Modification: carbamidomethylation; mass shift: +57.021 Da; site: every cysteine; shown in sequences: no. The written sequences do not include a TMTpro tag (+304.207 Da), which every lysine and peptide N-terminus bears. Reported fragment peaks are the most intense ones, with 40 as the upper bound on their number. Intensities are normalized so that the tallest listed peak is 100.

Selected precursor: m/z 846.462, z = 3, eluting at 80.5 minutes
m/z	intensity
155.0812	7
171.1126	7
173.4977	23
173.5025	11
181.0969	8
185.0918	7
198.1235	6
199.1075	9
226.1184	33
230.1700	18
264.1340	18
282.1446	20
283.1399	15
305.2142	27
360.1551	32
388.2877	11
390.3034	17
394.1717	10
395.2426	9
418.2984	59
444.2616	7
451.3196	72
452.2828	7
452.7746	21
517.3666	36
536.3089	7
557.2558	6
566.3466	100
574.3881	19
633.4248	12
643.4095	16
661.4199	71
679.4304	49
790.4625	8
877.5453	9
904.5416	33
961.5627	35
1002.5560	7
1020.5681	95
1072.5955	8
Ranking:
1) IVGSPFDPTTEQGPQIDK [99%]
Bond coverage: 10 of 17 | Protein match: Retinal dehydrogenase 2 (Aldh1a2, Q63639) | Location: 348-365 | Taxon: Rattus norvegicus
Ions assigned:
155.0812	7	int. GP
171.1126	7	int. PT-CO
173.4977	23	unknown
173.5025	11	unknown
181.0969	8	int. PT-H2O
185.0918	7	int. SP
198.1235	6	int. PQ-CO
199.1075	9	int. PT
226.1184	33	int. PQ
230.1700	18	unknown
264.1340	18	unknown
282.1446	20	unknown
283.1399	15	int. QGP
305.2142	27	cleaved tag
360.1551	32	int. PFD
388.2877	11	unknown
390.3034	17	a1
394.1717	10	unknown
395.2426	9	y4-H2O++
418.2984	59	b1
444.2616	7	y5-NH3++
451.3196	72	y1
452.2828	7	unknown
452.7746	21	y5++
517.3666	36	b2
536.3089	7	y7-H2O++
557.2558	6	int. PTTEQ
566.3466	100	y2
574.3881	19	b3
633.4248	12	a4
643.4095	16	b4-H2O
661.4199	71	b4
679.4304	49	y3
790.4625	8	y4-NH3
877.5453	9	unknown
904.5416	33	y5
961.5627	35	y6
1002.5560	7	b7-H2O
1020.5681	95	b7
1072.5955	8	y7-NH3

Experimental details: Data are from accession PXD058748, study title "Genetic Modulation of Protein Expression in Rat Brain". Organism(s): Rattus norvegicus. Sample conditions: material: whole brain. Proteolysis was carried out with trypsin. Mass spectrometer: Orbitrap Fusion. Fragmentation method: HCD.